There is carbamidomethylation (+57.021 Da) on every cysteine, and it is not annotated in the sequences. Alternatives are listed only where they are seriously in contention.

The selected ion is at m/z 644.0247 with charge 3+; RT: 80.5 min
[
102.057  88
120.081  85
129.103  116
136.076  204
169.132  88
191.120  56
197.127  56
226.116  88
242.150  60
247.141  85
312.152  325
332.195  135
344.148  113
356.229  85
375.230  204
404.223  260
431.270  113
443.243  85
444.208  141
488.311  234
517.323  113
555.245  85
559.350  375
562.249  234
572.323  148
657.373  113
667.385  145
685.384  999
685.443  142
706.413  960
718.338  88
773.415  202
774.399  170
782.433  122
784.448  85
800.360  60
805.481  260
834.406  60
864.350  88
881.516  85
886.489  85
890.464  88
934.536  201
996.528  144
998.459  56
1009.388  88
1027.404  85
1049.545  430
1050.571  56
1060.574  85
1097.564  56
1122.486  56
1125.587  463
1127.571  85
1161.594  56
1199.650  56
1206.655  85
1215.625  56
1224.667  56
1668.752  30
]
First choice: KINSELPVDEVFAIVEK, probability 0.99
Theoretical neutral mass: 1929.0459 Da
Observed mass: 1929.052 Da
Order not fixed by the main ion series: K1-N3, S4-L6, V15-K17
Fragment assignments: 120.081 immonium F; 129.103 y1-H2O; 344.148 VDE internal; 356.229 b3; 375.230 y3; 431.270 VFAI internal; 444.208 INSE internal; 488.311 y4; 559.350 y5; 667.385 b6-H2O; 685.384 b6; 706.413 y6; 782.433 b7; 805.481 y7; 881.516 b8; 934.536 y8; 996.528 b9; 1049.545 y9; 1125.587 b10; 1206.655 b11-H2O; 1224.667 b11

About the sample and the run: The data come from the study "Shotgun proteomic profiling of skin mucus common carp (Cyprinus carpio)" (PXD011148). Sample source (organism): Cyprinus carpio. Digestion: trypsin. Acquisition was done on TripleTOF 5600.